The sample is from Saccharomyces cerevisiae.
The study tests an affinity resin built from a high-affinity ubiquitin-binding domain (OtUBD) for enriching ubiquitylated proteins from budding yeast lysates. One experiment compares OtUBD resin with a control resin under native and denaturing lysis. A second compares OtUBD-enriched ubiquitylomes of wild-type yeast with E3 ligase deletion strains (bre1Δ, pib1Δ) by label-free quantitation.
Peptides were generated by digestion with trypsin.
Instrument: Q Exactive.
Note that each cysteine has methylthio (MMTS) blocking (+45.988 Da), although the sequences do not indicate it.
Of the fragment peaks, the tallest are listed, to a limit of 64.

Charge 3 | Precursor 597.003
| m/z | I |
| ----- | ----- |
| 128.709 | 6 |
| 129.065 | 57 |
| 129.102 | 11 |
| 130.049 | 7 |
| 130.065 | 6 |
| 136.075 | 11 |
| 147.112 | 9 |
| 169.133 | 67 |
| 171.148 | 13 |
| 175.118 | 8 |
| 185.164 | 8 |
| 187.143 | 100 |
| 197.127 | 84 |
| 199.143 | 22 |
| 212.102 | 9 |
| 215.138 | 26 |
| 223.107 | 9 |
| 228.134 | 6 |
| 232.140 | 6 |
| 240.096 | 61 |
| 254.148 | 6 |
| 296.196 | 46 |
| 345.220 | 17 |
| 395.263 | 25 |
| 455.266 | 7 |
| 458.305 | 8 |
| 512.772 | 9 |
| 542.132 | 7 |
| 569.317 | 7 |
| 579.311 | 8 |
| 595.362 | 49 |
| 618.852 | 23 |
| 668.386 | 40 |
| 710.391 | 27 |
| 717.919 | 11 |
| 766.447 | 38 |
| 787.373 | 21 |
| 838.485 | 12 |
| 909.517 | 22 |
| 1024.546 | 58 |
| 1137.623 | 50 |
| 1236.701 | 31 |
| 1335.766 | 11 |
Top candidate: [+42.0106]-SQPVVVIDAKDHLLGR
Estimated confidence: 99%
Mods: acetylation on the N-terminus
Theoretical neutral mass: 1787.9894 Da
Intensity explained: 72%
Bonds covered: 15 of 15
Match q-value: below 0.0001
Neutral mass: 1787.987 Da
Residues whose order the peaks leave open: none
Annotated peaks:
  130.049 b1
  169.133 int(PV-CO)
  171.148 int(VV-CO)
  175.118 y1
  197.127 int(PV)
  199.143 int(VV)
  232.140 y2
  240.096 b2-H2O
  296.196 int(PVV)
  345.220 y3
  395.263 int(PVVV)
  455.266 y8++
  458.305 y4
  512.772 y9++
  569.317 y10++
  595.362 y5
  618.852 y11++
  668.386 y12++
  710.391 y6
  717.919 y13++
  766.447 y14++
  838.485 y7
  909.517 y8
  1024.546 y9
  1137.623 y10
  1236.701 y11
  1335.766 y12